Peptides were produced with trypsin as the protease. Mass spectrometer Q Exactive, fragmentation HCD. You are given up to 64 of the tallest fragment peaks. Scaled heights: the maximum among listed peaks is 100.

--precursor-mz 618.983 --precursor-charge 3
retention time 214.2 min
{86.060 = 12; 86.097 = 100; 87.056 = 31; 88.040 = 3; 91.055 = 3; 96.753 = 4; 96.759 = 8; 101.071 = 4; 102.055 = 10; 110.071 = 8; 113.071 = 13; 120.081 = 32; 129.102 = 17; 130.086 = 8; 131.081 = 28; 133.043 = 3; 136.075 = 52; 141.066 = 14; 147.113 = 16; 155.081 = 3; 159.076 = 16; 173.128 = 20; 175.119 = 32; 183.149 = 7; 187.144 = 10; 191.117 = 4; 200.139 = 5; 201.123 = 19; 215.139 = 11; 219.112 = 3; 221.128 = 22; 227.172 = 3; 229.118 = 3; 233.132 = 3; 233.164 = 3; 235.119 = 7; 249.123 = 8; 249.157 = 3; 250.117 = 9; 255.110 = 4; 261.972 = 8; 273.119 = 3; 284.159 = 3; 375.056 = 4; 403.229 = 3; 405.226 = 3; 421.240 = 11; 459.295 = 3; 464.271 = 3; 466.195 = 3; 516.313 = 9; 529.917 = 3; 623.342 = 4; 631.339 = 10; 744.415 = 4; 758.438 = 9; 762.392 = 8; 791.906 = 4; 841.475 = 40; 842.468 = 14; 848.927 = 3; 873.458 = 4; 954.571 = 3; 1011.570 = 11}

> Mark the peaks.
175.119 y1 +R | 403.229 y3 +LD | 516.313 y4 +L | 631.339 y5 +D | 744.415 y6 +I | 841.475 y7 +P | 421.240 y7++ | 954.571 y8 +I | 1011.570 y9 +G | 623.342 y11++ +PH | 791.906 y14++ +YSS | 848.927 y15++ +N | 159.076 b2 +GT | 273.119 b3 +N | 141.066 b2-H2O | 255.110 b3-H2O | 131.081 a2 | 201.123 int(ID-CO) | 229.118 int(ID) | 235.119 int(PH) | 405.226 int(PHGI) | 466.195 int(TNYS) | 86.097 L/I immonium | 87.056 N immonium | 88.040 D immonium | 110.071 H immonium | 136.075 Y immonium

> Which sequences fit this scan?
GTNYSSPHGIPIDLLDR (0.99)

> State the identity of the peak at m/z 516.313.
At m/z 516.313: y4, corresponding to the last 4 residues (LLDR), charge 1+.